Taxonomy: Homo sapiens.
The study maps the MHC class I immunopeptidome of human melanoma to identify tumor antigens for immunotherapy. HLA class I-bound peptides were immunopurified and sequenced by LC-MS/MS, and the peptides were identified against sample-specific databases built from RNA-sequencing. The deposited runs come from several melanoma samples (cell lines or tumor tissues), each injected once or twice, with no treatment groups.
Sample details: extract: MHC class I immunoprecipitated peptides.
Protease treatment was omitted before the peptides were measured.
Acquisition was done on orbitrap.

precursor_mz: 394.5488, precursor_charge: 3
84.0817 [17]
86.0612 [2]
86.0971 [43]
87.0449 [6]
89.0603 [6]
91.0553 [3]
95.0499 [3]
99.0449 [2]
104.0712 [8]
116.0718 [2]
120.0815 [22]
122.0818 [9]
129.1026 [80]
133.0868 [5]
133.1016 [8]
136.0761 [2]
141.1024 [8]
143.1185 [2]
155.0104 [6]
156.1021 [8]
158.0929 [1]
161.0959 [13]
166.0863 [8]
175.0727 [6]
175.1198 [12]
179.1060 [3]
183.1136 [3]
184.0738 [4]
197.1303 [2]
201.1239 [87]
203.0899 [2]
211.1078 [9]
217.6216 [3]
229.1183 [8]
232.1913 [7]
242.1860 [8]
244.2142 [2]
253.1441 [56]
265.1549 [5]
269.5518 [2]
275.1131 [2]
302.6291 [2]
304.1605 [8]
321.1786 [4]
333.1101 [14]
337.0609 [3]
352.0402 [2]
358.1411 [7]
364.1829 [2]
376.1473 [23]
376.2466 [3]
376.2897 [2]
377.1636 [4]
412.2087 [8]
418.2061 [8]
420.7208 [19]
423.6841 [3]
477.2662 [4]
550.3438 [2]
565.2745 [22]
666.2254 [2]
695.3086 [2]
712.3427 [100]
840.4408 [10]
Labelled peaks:
84.0817  Imm-K-17
86.0971  Imm-L/I
120.0815  Imm-F
158.0929  y1-17
175.1198  y1
201.1239  a2
211.1078  b2-18
229.1183  b2
242.1860  internal-IK
304.1605  y2
412.2087  y6-17^2
418.2061  y3
420.7208  y6^2
477.2662  y7^2
565.2745  y4
695.3086  y5-17
712.3427  y5
840.4408  y6
Leading candidate: DIIKFFNER
Conf.: confident
Elemental formula: C55H84N14O15
Monoisotopic mass: 1180.6241 Da
Error: +0.4 ppm
Backbone bonds with an ion: 7 of 8
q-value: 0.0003
Neutral mass: 1180.625 Da